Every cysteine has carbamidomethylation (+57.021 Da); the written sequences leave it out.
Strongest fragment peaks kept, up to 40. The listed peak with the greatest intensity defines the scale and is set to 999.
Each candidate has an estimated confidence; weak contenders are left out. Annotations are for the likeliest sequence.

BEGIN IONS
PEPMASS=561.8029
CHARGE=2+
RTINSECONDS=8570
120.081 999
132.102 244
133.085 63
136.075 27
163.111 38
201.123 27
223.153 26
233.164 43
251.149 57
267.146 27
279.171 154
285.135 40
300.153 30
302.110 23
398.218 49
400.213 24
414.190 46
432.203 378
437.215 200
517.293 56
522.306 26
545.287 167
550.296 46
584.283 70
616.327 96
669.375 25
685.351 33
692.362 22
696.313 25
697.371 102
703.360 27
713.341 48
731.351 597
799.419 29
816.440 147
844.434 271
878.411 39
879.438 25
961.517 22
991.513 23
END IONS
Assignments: y1 at 132.102, y2 at 279.171, b3 at 432.203, b4 at 545.287, b5 at 616.327, b6 at 731.351, b7 at 844.434, b8 at 991.513, b3-18 at 414.190, b6-18 at 713.341, a2 at 267.146, a4 at 517.293, a6 at 703.360, a7 at 816.440, internal-HL-28 at 223.153, internal-HL at 251.149, internal-FH at 285.135, internal-LAD at 300.153, internal-FHL at 398.218, internal-HLAD at 437.215, F immonium at 120.081
Call: FFHLADLFL, secure
Molecular formula: C58H79N11O12 | Matched intensity: 84% | Bond coverage: 6 of 8 | Observed mass: 1121.591 Da

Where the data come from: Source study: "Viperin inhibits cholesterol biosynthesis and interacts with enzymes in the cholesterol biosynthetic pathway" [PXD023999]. Species: Homo sapiens. Conditions of this sample: strain: HEK293T; material: cells; genotype: 3x-FLAG-viperin overexpression; treatment: anti-FLAG pull-down; extract: anti-FLAG immunoprecipitation. Digestion was done with trypsin. Measured on Orbitrap Fusion (HCD).